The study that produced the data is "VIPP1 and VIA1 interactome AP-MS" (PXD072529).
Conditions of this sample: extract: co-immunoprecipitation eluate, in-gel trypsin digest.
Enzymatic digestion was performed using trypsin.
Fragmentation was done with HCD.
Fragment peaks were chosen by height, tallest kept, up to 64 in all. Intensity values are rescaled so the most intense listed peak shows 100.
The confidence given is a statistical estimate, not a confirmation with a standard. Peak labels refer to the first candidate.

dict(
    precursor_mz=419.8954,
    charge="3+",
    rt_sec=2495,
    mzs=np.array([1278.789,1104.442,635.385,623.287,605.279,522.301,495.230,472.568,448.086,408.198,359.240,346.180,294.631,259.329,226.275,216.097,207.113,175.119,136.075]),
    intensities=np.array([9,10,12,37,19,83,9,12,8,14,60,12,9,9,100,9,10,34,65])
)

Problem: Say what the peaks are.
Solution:
m/z 175.119: y(1)
m/z 359.240: y(3)
m/z 522.301: y(4)
m/z 635.385: y(5)
m/z 408.198: b(5)
m/z 495.230: b(6)
m/z 623.287: b(7)
m/z 605.279: b(7)-18
m/z 216.097: internal SQ
m/z 136.075: imm. Y

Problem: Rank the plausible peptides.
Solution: GGGHVSQIYALR, near certain, 99%

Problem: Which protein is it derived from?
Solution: Small ribosomal subunit protein uS9c (CHLRE_13g573351v5, A8HSU7, Chlamydomonas reinhardtii), residues 70 to 81.

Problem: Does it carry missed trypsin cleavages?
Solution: None were missed.

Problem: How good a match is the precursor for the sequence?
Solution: The mass error is +1.4 ppm, as the calculated m/z is 419.8948.

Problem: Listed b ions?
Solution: b5, b6 and b7.